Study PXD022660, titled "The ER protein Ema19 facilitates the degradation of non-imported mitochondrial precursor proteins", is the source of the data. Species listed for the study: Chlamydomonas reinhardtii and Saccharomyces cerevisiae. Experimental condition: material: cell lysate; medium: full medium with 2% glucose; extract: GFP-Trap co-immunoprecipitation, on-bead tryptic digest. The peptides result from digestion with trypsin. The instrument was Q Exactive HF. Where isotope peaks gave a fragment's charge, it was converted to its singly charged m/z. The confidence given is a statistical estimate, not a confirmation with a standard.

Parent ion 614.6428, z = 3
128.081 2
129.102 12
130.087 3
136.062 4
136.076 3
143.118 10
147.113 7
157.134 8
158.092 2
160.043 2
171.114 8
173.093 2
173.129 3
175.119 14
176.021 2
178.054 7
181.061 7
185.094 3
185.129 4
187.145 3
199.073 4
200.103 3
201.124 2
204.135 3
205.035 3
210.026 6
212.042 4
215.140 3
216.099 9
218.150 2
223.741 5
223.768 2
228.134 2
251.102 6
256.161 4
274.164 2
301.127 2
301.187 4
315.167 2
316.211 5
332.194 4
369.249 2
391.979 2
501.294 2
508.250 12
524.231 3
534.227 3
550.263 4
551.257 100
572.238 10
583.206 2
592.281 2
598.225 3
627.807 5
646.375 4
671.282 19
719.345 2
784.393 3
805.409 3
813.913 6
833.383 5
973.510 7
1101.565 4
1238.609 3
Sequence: SQTTSVHQATQNNLNAK 90%
Modified residues: none
Formula: C74H124N26O29
Theoretical neutral mass: 1840.9028 Da
Precursor mass error: +2.1 ppm
Intensity explained: 18%
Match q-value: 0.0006
From protein: Protein HOS4 (HOS4, P40480)
Neutral mass: 1840.907 Da
Fragment assignments: y1-H2O+ 129.102, b2+ 216.099, y1+ 147.113, y9+ 973.510, y15++ 813.913, b2-NH3+ 199.073, y3+ 332.194, y10+ 1101.565, y1-NH3+ 130.087, y15-NH3++ 805.409, y11+ 1238.609, y7-NH3+ 784.393, y3-NH3+ 315.167, y2-NH3+ 201.124, y2+ 218.150